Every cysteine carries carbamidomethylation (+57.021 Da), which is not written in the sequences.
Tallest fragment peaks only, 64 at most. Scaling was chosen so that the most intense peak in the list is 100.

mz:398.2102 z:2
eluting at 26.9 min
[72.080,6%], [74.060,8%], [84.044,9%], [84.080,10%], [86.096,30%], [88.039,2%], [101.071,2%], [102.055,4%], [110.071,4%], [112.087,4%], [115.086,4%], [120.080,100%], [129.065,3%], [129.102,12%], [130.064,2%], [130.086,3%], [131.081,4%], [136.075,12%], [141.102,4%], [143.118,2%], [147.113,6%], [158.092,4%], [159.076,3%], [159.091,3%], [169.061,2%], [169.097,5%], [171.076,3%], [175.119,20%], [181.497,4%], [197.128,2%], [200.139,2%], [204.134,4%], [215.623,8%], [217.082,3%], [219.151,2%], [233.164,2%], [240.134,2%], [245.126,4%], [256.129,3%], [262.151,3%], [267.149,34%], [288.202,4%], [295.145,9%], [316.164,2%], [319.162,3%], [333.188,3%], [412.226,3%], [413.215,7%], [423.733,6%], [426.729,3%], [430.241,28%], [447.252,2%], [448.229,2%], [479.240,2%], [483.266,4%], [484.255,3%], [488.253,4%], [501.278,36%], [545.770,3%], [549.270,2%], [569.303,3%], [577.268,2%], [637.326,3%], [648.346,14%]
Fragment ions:
- y1, 175.119
- y2, 262.151
- y3, 333.188
- y4, 430.241
- y4²⁺, 215.623
- y5, 501.278
- y6, 648.346
- b2, 295.145
- y1-NH3, 158.092
- y2-NH3, 245.126
- y3-NH3, 316.164
- y4-H2O, 412.226
- y4-NH3, 413.215
- y5-H2O, 483.266
- y5-NH3, 484.255
- a2, 267.149
- internal-AS-CO, 131.081
- internal-AP-CO, 141.102
- internal-AS, 159.076
- internal-AP, 169.097
- internal-APA, 240.134
- internal-PAS, 256.129
- Imm-R-NH3, 112.087
- Imm-F, 120.080
First choice: FFAPASR 0.99
PTMs: none
Formula: C38H54N10O9
Explained intensity: 63%
Bond coverage: 6 of 6
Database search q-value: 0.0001
From protein: Uncharacterized protein (TGME49_270050, S8EY94)
Species: Toxoplasma gondii
Measured neutral mass: 794.406 Da

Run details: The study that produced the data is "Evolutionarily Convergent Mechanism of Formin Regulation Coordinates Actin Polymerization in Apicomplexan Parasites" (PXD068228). The sample analysed here came from Toxoplasma gondii ME49. Conditions of this sample: strain: ME49; extract: in-gel tryptic digest. Enzyme used for proteolysis: trypsin. These spectra were measured on Orbitrap Eclipse.